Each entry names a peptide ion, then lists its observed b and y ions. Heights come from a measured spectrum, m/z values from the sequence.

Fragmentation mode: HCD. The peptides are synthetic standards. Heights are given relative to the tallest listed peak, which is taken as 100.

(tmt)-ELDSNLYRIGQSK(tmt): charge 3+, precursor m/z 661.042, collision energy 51
    359.213 <72> b1
    376.276 <42> y1
    463.308 <32> y2
    472.297 <23> b2
    587.324 <100> b3
    591.366 <8> y3
    648.388 <42> y4
    674.356 <33> b4
    697.901 <7> y10++
    761.472 <14> y5
    788.399 <65> b5
    901.483 <15> b6
    1220.647 <5> b8

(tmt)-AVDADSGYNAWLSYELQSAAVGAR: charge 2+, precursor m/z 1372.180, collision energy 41
    175.119 <25> y1
    301.207 <78> b1
    303.178 <10> y3
    400.276 <27> b2
    402.246 <9> y4
    473.283 <10> y5
    515.303 <100> b3
    544.320 <7> y6
    586.340 <16> b4
    631.352 <12> y7
    701.367 <55> b5
    759.411 <8> y8
    788.399 <10> b6
    845.420 <24> b7
    872.495 <15> y9
    1001.537 <7> y10
    1008.484 <13> b8
    1122.526 <20> b9
    1164.601 <5> y11
    1193.564 <19> b10
    1251.633 <12> y12
    1364.717 <6> y13

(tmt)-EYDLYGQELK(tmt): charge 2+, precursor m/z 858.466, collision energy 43
    359.213 <41> b1
    376.276 <32> y1
    489.360 <18> y2
    522.276 <14> b2
    618.402 <8> y3
    637.303 <100> b3
    746.461 <3> y4
    750.387 <22> b4
    803.482 <11> y5
    913.450 <9> b5
    966.546 <5> y6
    970.472 <5> b6
    1079.630 <4> y7
    1098.531 <6> b7
    1194.657 <1> y8
    1227.573 <4> b8
    1357.720 <1> y9

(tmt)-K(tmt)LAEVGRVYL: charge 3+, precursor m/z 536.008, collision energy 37
    132.102 <26> y1
    294.218 <72> b1++
    295.165 <44> y2
    350.760 <46> b2++
    386.278 <59> b3++
    450.800 <100> b4++
    500.334 <62> b5++
    528.845 <51> b6++
    606.895 <8> b7++
    607.356 <21> y5
    706.425 <44> y6
    835.467 <31> y7
    906.504 <46> y8
    1019.588 <38> y9

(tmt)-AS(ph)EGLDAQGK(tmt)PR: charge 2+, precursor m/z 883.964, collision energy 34
    175.119 <16> y1
    272.172 <30> y2
    301.207 <43> b1
    443.277 <13> y6++
    468.206 <7> b2
    585.843 <9> y9++
    629.430 <5> y3
    650.365 <9> y10++
    686.451 <14> y4
    767.354 <4> b5
    882.381 <13> b6
    885.547 <100> y6
    1000.574 <11> y7
    1170.679 <23> y9
    1299.722 <14> y10

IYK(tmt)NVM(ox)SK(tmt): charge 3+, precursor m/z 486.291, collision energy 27
    277.155 <9> b2
    305.675 <11> y3++
    317.710 <6> b3++
    355.209 <14> y4++
    374.731 <12> b4++
    376.276 <14> y1
    412.231 <4> y5++
    424.266 <24> b5++
    463.308 <61> y2
    497.783 <6> b6++
    590.860 <39> y6++
    610.343 <100> y3
    634.413 <18> b3
    672.391 <6> y7++
    709.412 <5> y4
    748.456 <19> b4
    847.524 <4> b5

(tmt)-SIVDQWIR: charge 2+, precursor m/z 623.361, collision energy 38
    175.119 <91> y1
    288.203 <10> y2
    317.202 <40> b1
    430.286 <31> b2
    474.282 <6> y3
    529.355 <25> b3
    602.341 <100> y4
    644.382 <89> b4
    717.368 <6> y5
    772.440 <42> b5
    816.436 <7> y6
    929.520 <6> y7
    958.520 <13> b6

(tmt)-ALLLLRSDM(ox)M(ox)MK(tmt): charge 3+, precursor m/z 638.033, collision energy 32
    301.207 <12> b1
    327.679 <2> y3++
    376.276 <19> y1
    401.197 <3> y4++
    414.291 <8> b2
    455.326 <14> b6++
    498.842 <2> b7++
    507.316 <11> y2
    527.375 <14> b3
    556.355 <100> b8++
    629.873 <7> b9++
    640.460 <22> b4
    654.352 <5> y3
    693.361 <5> y9++
    749.903 <3> y10++
    753.544 <9> b5
    801.387 <12> y4
    806.445 <6> y11++
    1003.446 <3> y6

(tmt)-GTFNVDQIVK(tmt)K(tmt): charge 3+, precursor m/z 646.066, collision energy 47
    287.192 <34> b1
    367.270 <4> y2++
    376.276 <80> y1
    388.239 <59> b2
    416.805 <7> y3++
    473.347 <3> y4++
    535.308 <44> b3
    537.376 <15> y5++
    649.351 <100> b4
    733.534 <26> y2
    748.419 <22> b5
    832.602 <20> y3
    863.446 <80> b6
    945.686 <7> y4
    991.505 <40> b7
    1104.589 <13> b8
    1188.772 <4> y6
    1203.657 <7> b9

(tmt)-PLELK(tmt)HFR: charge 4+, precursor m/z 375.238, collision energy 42
    175.119 <84> y1
    230.127 <29> y3++
    272.840 <2> y4+++
    322.187 <69> y2
    327.223 <14> b1
    408.756 <24> y4++
    440.307 <100> b2
    459.246 <39> y3
    465.298 <16> y5++
    529.819 <6> y6++
    569.350 <57> b3
    586.361 <3> y7++
    682.434 <3> b4

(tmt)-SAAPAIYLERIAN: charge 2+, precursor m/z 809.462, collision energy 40
    133.061 <6> y1
    204.098 <6> y2
    317.202 <60> b1
    388.239 <100> b2
    459.276 <93> b3
    473.283 <20> y4
    556.329 <6> b4
    602.326 <3> y5
    627.366 <75> b5
    651.374 <32> b10++
    707.916 <7> b11++
    715.410 <6> y6
    740.450 <89> b6
    743.435 <11> b12++
    878.473 <10> y7
    903.514 <46> b7
    991.557 <5> y8
    1016.598 <11> b8
    1062.594 <6> y9
    1145.640 <12> b9
    1159.647 <36> y10
    1230.684 <14> y11
    1301.741 <13> b10